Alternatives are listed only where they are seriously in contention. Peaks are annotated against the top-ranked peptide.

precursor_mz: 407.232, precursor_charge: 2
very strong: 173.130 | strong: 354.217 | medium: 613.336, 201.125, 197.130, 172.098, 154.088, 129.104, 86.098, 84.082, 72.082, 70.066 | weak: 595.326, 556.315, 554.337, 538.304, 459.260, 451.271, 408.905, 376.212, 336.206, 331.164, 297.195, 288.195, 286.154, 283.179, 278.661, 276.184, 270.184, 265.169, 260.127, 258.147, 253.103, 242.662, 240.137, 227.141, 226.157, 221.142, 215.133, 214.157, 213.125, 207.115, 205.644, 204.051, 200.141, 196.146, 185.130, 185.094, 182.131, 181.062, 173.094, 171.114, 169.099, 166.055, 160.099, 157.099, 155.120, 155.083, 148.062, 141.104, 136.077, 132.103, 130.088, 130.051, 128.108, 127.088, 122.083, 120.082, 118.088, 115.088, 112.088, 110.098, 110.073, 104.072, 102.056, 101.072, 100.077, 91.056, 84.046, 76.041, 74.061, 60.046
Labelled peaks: 76.04 = y1 +G, 260.13 = y3 +PS, 331.16 = y4 +A, 459.26 = y5 +K, 556.32 = y6 +P, 278.66 = y6^2, 613.34 = y7 +G, 201.13 = b2 +TV, 258.15 = b3 +G, 554.34 = b6 +PKA, 538.30 = y6-H2O, 595.33 = y7-H2O, 240.14 = b3-H2O, 74.06 = a1, 173.13 = a2, 127.09 = internal GP-CO, 129.10 = internal VG-CO, 141.10 = internal AP-CO, 155.08 = internal GP, 157.10 = internal VG, 169.10 = internal AP, 185.09 = internal PS, 200.14 = internal KA, 226.16 = internal PK, 283.18 = internal GPK, 297.20 = internal PKA, 354.22 = internal GPKA, 60.05 = imm S, 70.07 = imm P, 72.08 = imm V, 84.08 = imm K-NH3
Potential peptides:
1) TVGPKAPSG (confidence 0.99)
Calculated mass: 812.4392 Da | Matched intensity: 64% | Cleavages seen: 6 of 8 | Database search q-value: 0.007 | From protein: Histone H2AX (H2AX, P16104) | Residues: 124-132 | Taxon: Homo sapiens | Measured neutral mass: 812.449 Da

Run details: Origin (species): Homo sapiens. Undigested sample; no protease applied. Instrument: Q Exactive HF; fragmentation: HCD.